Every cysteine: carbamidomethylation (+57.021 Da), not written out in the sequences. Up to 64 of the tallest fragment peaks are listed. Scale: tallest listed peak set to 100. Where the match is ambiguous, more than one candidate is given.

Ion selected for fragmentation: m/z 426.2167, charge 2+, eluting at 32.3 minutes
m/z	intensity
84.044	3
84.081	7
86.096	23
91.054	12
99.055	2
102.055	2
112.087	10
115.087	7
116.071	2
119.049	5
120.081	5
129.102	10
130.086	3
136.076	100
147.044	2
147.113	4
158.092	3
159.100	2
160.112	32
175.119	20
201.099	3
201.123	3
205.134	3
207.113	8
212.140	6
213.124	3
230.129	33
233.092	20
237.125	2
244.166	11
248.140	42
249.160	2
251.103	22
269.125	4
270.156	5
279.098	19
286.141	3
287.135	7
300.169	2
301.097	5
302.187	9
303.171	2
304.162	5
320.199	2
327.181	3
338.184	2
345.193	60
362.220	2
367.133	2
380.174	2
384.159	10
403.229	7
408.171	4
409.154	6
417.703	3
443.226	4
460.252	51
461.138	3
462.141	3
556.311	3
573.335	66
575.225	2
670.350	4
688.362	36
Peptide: YDLGVER
P(correct): 99%
Mods: none
Chemical formula: C37H58N10O13
Monoisotopic mass: 850.4185 Da
Precursor error: +0.4 ppm
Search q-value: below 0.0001
Source protein: Ribosomal protein/NADH dehydrogenase domain-containing protein (KIW84_014423, A0A9D5BNB3)
Organism: Pisum sativum
Annotated peaks:
m/z 136.076: Imm-Y
m/z 573.335: y5
m/z 460.252: y4
m/z 688.362: y6
m/z 86.096: Imm-L/I
m/z 251.103: a2
m/z 175.119: y1
m/z 279.098: b2
m/z 112.087: Imm-R-NH3
m/z 287.135: y2-NH3
m/z 403.229: y3
m/z 304.162: y2
m/z 443.226: y4-NH3
m/z 670.350: y6-H2O
m/z 286.141: int(DLG)
m/z 84.044: Imm-E-H2O
m/z 556.311: y5-NH3
m/z 158.092: y1-NH3
m/z 417.703: precursor-NH3++
m/z 102.055: Imm-E

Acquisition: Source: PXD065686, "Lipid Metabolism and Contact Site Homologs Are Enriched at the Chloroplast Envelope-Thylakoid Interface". The biological source of the sample is Lathyrus oleraceus. Experimental condition: material: chloroplast membrane fraction; extract: sucrose gradient membrane fraction, in-gel tryptic digest. For digestion, trypsin was used. The experiment used Orbitrap Eclipse as its mass spectrometer.